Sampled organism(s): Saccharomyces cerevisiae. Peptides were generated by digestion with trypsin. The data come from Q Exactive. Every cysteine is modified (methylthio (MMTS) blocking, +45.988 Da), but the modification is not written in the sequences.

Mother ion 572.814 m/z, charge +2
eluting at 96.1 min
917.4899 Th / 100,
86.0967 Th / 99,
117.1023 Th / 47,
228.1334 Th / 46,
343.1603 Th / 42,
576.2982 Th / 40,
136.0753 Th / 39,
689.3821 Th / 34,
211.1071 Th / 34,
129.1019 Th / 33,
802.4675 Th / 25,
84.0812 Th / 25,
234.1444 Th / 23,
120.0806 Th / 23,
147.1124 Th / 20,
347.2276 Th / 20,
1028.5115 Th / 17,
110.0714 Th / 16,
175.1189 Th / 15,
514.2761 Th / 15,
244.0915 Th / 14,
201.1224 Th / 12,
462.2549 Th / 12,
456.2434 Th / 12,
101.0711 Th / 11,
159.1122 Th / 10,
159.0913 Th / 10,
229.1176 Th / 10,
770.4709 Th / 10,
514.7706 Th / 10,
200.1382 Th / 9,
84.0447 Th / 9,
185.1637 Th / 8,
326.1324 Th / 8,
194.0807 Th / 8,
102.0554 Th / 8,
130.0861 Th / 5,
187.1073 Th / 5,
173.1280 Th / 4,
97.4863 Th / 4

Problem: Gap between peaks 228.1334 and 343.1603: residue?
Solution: The spacing of 115.0269 matches aspartate (D), whose residue mass is 115.0269.

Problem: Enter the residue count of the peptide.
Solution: Residues: 10.

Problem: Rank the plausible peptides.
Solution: VQDLINDLSK
Conf.: 99%

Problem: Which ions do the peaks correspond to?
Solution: 84.0447 is Q-NH3 immonium, 84.0812 is K-NH3 immonium, 86.0967 is L/I immonium, 101.0711 is Q immonium, 129.1019 is y1-H2O, 130.0861 is y1-NH3, 147.1124 is y1, 173.1280 is internal LS-CO, 200.1382 is a2, 201.1224 is internal LS, 211.1071 is b2-NH3, 228.1334 is b2, 229.1176 is internal DL, 234.1444 is y2, 244.0915 is internal QD, 326.1324 is b3-NH3, 343.1603 is b3, 347.2276 is y3, 456.2434 is b4, 462.2549 is y4, 514.2761 is y9-H2O²⁺, 514.7706 is y9-NH3²⁺, 576.2982 is y5, 689.3821 is y6, 802.4675 is y7, 917.4899 is y8

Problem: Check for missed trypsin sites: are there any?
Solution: No.